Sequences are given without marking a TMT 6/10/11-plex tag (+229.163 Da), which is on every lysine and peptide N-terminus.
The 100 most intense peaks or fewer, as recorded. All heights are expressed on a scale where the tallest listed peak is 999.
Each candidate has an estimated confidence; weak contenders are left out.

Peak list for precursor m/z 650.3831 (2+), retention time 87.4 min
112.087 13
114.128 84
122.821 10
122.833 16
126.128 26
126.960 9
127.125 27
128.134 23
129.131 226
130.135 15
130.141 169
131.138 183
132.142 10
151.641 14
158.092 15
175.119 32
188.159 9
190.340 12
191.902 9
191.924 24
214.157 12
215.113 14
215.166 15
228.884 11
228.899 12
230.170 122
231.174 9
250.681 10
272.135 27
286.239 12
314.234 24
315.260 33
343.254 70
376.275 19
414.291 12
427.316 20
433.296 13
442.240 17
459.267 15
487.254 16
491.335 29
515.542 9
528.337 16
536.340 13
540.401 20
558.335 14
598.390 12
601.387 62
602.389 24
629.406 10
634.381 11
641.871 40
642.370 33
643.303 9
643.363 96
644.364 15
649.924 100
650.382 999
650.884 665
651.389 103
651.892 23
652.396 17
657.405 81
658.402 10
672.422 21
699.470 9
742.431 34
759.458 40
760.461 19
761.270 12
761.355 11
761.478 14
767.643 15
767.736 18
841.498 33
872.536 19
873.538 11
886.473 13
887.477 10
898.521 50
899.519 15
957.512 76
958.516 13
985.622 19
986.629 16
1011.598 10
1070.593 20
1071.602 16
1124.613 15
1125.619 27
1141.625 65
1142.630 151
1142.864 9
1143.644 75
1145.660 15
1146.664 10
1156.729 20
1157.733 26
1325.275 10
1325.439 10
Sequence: IANDVVGIGGR [high]
Calculated mass: 1298.7509 Da
Error: +0.5 ppm
Explained intensity: 71%
Cleavages seen: 9 of 10
Protein: Cell shape-determining protein MreC (mreC, A0A171J9G9)
Position in protein: 43-53
Residues the ladder does not order: none
Marked peaks:
650.382 precursor^2
650.884 precursor^2 M+1
129.131 tag reporter
131.138 tag reporter
130.141 tag reporter
230.170 cleaved tag
651.389 precursor^2 M+2
643.363 b4
657.405 y7
957.512 y10
343.254 b1
898.521 b7
641.871 precursor-17^2
742.431 b5
642.370 precursor-17^2 M+1
841.498 b6
315.260 a1
175.119 y1
272.135 y3-17
127.125 tag reporter
126.128 tag reporter
651.892 precursor^2 M+3
128.134 tag reporter
442.240 y5-17
528.337 b3
899.519 b7 M+1
130.135 tag reporter
644.364 b4 M+1
158.092 y1-17
459.267 y5
215.113 y2-17
558.335 y6
958.516 y10 M+1
112.087 R-17 immonium
886.473 y9
414.291 b2
887.477 y9 M+1
1011.598 b8
132.142 tag reporter M+1
231.174 cleaved tag M+1

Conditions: Sample: Lacticaseibacillus rhamnosus. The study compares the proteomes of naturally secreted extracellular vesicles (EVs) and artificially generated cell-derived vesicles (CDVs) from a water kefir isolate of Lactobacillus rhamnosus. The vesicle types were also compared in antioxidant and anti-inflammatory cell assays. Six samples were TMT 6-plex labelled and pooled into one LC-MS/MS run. The digest was prepared with trypsin. The method of fragmentation was HCD.